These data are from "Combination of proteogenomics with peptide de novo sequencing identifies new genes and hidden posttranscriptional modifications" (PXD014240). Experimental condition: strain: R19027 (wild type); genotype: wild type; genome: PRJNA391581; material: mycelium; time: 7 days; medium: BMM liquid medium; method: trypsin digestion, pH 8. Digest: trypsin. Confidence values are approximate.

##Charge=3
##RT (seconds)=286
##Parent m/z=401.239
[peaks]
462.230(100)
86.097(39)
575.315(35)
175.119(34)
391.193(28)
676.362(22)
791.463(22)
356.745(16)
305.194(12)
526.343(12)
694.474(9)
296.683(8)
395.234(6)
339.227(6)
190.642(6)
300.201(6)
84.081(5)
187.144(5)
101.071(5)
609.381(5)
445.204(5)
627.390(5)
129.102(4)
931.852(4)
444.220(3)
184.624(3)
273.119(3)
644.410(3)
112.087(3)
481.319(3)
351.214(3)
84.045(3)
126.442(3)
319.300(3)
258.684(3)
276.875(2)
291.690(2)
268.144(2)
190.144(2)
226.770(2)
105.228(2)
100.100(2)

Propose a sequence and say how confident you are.
RKLQTLATDR
Reliability: high, 99%

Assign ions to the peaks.
84.045  Q-NH3 immonium
84.081  K-NH3 immonium
86.097  L/I immonium
101.071  Q immonium
112.087  R-NH3 immonium
175.119  y(1)
190.642  b(3)-H2O^2
273.119  y(2)-NH3
305.194  b(5)-H2O^2
391.193  y(3)
395.234  precursor-H2O^3
444.220  y(4)-H2O
445.204  y(4)-NH3
462.230  y(4)
526.343  b(4)
575.315  y(5)
609.381  b(5)-H2O
627.390  b(5)
676.362  y(6)